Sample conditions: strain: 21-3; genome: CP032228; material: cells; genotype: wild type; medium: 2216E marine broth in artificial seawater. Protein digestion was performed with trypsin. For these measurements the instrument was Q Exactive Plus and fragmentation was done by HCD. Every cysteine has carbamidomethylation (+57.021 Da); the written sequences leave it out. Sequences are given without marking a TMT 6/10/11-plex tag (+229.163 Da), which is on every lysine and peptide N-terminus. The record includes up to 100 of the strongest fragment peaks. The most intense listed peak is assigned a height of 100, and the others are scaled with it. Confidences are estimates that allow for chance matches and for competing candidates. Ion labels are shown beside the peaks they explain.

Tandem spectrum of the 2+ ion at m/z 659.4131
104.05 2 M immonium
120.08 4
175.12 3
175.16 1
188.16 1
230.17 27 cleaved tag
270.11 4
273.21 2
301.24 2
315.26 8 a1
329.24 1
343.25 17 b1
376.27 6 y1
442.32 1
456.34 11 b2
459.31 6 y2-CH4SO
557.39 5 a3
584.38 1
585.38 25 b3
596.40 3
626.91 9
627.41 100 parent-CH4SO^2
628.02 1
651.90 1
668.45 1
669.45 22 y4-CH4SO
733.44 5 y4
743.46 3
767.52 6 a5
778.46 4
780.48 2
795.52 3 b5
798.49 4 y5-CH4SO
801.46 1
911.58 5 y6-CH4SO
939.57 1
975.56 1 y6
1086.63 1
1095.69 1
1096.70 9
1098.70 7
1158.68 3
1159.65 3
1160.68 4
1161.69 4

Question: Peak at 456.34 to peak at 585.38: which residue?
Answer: Measured gap 129.04 versus residue mass 129.04: a match to glutamate (E).

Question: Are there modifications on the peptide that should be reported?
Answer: Affirmative: oxidation on M6.

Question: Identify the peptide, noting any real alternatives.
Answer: LLEPIM(ox)K (98%)

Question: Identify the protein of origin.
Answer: Elongation factor G (fusA, A0A3T1CK08), residues 606 to 612.

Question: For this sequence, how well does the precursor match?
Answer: m/z (calc) = 659.4144; error = -2.0 ppm.